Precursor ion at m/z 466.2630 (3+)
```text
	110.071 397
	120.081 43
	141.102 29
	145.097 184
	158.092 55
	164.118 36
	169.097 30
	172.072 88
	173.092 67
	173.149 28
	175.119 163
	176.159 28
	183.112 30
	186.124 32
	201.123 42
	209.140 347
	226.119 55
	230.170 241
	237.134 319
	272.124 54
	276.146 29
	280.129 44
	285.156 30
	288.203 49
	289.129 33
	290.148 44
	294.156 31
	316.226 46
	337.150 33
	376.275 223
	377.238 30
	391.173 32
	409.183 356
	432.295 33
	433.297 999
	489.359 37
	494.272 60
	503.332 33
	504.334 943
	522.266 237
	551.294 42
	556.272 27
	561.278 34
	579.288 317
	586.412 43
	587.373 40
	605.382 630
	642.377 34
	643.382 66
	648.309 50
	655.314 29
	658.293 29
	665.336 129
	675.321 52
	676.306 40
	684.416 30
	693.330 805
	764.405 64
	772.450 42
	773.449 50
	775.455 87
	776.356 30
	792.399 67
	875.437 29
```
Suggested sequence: HVGDLGNVTAGK(+229.16)
Reliability: secure
Formula: C57[13C]4H102N17[15N]O19
Intensity explained: 84%
Backbone bonds with an ion: 10 of 11
Source protein: Superoxide dismutase [Cu-Zn] (Sod1, P08228)
Measured neutral mass: 1395.767 Da
Annotation: y2 433.297; y3 504.334; b7 693.330; y4 605.382; H immonium 110.071; b4 409.183; a2 209.140; b2 237.134; b6 579.288; intact tag 230.170; b5 522.266; y1 376.275; int. TA-CO 145.097; a7 665.336; int. GN 172.072; int. TA 173.092; b8 792.399; a8 764.405; a5 494.272; int. VGD 272.124; b7-H2O 675.321; b6++ 290.148; a6 551.294; int. VT 201.123; b7-NH3 676.306; y4-H2O 587.373; b6-H2O 561.278; b4-H2O 391.173; b3 294.156; int. LGN 285.156; int. VT-H2O 183.112; b3-H2O 276.146; b9-H2O 875.437

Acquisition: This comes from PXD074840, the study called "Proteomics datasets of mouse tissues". Species sampled: Mus musculus. Sample conditions: strain: C57BL/6N; sex: male and female mixed in TMT set. Protease for the digest: trypsin. Instrument: Orbitrap Exploris 240, HCD.